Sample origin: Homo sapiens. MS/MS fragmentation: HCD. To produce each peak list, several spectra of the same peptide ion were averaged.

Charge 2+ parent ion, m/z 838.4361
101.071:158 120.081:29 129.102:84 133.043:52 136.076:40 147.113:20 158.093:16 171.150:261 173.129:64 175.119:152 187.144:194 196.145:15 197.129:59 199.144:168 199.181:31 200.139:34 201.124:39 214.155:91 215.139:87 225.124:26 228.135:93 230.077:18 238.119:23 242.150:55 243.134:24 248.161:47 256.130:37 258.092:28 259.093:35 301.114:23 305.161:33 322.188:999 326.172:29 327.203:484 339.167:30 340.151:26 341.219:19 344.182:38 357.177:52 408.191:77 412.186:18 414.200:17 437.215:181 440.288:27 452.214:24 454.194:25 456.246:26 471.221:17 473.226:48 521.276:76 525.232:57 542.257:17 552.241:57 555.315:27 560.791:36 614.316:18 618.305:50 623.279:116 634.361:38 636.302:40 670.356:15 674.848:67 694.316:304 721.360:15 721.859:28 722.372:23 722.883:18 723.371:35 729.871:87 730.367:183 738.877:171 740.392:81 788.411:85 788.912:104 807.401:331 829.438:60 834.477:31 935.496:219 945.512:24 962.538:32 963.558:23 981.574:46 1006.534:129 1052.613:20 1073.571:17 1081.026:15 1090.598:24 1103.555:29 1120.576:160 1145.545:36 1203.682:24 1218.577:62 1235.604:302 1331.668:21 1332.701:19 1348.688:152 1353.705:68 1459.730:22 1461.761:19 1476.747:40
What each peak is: 120.081 -> F immonium, 158.093 -> y1-NH3, 171.150 -> a2, 175.119 -> y1, 199.144 -> b2, 200.139 -> int AK, 215.139 -> int EI-CO, 225.124 -> int EI-H2O, 230.077 -> int DN, 243.134 -> int EI, 301.114 -> int DNA, 305.161 -> y2-NH3, 322.188 -> y2, 414.200 -> int IDNA, 437.215 -> y3, 552.241 -> y4, 560.791 -> y10(2+), 618.305 -> y11(2+), 623.279 -> y5, 674.848 -> y12(2+), 694.316 -> y6, 723.371 -> b7-H2O, 730.367 -> y13-H2O(2+), 807.401 -> y7, 829.438 -> p-H2O(2+), 935.496 -> y8, 1006.534 -> y9, 1103.555 -> y10-NH3, 1120.576 -> y10, 1218.577 -> y11-NH3, 1235.604 -> y11, 1331.668 -> y12-NH3, 1348.688 -> y12, 1459.730 -> y13-H2O
Possible identities: {"VVEIDNAKLAADDFR": 0.99}
Elemental formula: C73H118N20O25 | Theoretical neutral mass: 1674.8577 Da | Matched intensity: 56% | Taxon: Homo sapiens | Residues the ladder does not order: none